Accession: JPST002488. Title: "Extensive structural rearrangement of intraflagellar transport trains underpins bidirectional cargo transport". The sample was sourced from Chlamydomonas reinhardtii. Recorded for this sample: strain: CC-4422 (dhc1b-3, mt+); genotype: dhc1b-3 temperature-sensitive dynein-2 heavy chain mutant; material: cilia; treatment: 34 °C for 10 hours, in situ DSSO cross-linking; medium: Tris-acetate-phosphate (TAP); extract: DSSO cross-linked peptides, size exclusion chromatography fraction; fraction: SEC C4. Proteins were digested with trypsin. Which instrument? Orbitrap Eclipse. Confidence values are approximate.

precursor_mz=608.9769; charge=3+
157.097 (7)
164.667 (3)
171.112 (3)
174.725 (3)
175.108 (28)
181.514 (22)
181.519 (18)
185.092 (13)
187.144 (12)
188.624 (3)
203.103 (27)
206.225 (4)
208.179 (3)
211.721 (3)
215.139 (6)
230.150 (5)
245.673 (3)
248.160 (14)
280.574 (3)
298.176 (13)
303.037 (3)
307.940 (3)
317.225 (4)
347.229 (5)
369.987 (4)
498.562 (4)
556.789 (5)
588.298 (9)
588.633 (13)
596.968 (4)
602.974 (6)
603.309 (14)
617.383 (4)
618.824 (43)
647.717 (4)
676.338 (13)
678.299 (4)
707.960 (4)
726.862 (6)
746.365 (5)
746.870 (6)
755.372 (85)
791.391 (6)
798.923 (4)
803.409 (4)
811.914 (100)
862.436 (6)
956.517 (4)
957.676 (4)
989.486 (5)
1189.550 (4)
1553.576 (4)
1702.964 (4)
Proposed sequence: TTLGTDPERFC[Carbamidomethyl]TVVTK (high, 99%)
Intensity explained: 66%
Cleavages seen: 8 of 15
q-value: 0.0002
Precursor neutral mass: 1823.909 Da
Assigned peaks:
internal LG: 171.112
a2+: 175.108
b2-H2O+: 185.092
b2+: 203.103
y4-NH3++: 215.139
y2-H2O+: 230.150
y2+: 248.160
b3-H2O+: 298.176
y3+: 347.229
p-H2O+++: 602.974
y10++: 618.824
y11++: 676.338
y12++: 726.862
y13-H2O++: 746.365
y13-H2O++ isotope: 746.870
y13++: 755.372
y14++: 811.914
y15++: 862.436